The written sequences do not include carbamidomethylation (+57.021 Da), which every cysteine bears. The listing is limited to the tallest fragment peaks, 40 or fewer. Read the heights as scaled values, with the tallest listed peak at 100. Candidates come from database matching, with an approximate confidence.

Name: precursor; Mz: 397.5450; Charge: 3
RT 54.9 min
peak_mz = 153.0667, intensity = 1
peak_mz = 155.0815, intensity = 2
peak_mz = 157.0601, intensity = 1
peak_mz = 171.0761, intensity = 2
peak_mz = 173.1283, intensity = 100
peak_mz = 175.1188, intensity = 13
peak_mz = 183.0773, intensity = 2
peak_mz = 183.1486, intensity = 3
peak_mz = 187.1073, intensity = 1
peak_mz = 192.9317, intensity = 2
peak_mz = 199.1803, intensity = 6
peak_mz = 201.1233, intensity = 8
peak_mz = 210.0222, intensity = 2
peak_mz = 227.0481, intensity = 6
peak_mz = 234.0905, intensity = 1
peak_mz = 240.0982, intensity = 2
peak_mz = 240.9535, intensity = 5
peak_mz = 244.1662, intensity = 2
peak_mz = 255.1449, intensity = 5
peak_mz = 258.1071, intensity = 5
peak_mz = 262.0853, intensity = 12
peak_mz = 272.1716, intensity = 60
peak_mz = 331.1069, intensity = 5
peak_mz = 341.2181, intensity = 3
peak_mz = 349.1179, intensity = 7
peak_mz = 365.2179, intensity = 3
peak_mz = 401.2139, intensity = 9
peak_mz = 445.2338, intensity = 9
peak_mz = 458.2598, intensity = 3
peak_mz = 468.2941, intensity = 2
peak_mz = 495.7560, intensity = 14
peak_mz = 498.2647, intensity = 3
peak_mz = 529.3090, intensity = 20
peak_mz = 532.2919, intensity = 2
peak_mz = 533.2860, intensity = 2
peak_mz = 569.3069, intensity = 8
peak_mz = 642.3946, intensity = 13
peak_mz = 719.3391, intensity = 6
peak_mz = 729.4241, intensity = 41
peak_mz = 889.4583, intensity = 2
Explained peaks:
  175.1188 y(1)
  272.1716 y(2)
  401.2139 y(3)
  529.3090 y(4)
  642.3946 y(5)
  729.4241 y(6)
  365.2179 y(6)²⁺
  889.4583 y(7)
  445.2338 y(7)²⁺
  495.7560 y(8)²⁺
  201.1233 b(2)
  255.1449 y(2)-NH3
  173.1283 a(2)
  234.0905 internal TC-CO
  262.0853 internal TC
  331.1069 internal TCS-H2O
  349.1179 internal TCS
  458.2598 internal SIKE
Candidate sequences:
  SITCSIKEPR, firm
Elemental formula: C49H87N15O17S; Precursor mass error: +0.6 ppm; Matched intensity: 83%; Bonds covered: 8 of 9; Observed mass: 1189.613 Da; Stretches of unproven order: S1-I2

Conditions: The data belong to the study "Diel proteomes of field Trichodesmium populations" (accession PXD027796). The sample: organism: Trichodesmium; material: colonies of mixed morphology; setting: open ocean surface, subtropical Atlantic; extract: SDS protein extract, tryptic digest. Digested with trypsin. The data come from Q Exactive HF.